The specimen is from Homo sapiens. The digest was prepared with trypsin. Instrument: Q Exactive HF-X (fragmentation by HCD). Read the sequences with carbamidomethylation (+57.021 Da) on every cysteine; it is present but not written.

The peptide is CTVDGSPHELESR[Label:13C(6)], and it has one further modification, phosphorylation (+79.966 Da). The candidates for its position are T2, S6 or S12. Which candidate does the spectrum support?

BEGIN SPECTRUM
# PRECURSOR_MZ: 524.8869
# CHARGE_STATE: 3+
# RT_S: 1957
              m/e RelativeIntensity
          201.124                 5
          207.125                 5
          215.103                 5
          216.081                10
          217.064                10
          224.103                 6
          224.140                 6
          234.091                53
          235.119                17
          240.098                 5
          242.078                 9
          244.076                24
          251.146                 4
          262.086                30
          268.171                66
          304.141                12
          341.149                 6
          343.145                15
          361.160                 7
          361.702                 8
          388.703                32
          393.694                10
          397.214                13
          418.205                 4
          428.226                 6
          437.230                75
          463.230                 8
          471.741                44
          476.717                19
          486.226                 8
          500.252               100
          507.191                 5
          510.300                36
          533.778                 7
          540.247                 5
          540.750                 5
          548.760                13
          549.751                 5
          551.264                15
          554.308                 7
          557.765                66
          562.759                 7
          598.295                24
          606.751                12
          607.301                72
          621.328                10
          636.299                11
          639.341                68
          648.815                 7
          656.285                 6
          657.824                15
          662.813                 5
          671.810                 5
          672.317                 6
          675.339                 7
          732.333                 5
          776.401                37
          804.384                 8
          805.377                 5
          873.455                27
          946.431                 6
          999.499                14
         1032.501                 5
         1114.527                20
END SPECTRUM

b(2)+ at 262.086, y(10)++ at 606.751 and y(11)++ at 656.285: consistent with S6, not with T2. Judged by y(2)+ at 268.171, y(7)++ at 437.230 and y(5)+ at 639.341, the fit is to S6 and not to S12. Localized to S6: CTVDGS[Phospho]PHELESR[Label:13C(6)].

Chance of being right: 99%
Interpreted peaks: 500.252 y(9)-H3PO4++, 437.230 y(7)++, 607.301 y(11)-H3PO4++, 639.341 y(5)+, 268.171 y(2)+, 557.765 y(10)-H3PO4++, 234.091 a(2)+, 471.741 y(8)-H3PO4++, 776.401 y(6)+, 510.300 y(4)+, 388.703 y(6)++, 262.086 b(2)+, 873.455 y(7)+, 244.076 b(2)-H2O+, 1114.527 y(10)-H3PO4+, 235.119 int. PH, 343.145 b(3)-H2O+, 657.824 y(12)-H3PO4++, 999.499 y(9)-H3PO4+, 397.214 y(3)+, 606.751 y(10)++, 621.328 y(5)-H2O+, 428.226 y(7)-H2O++, 656.285 y(11)++, 201.124 int. TV, 207.125 int. PH-CO, 215.103 int. VD, 251.146 y(2)-NH3+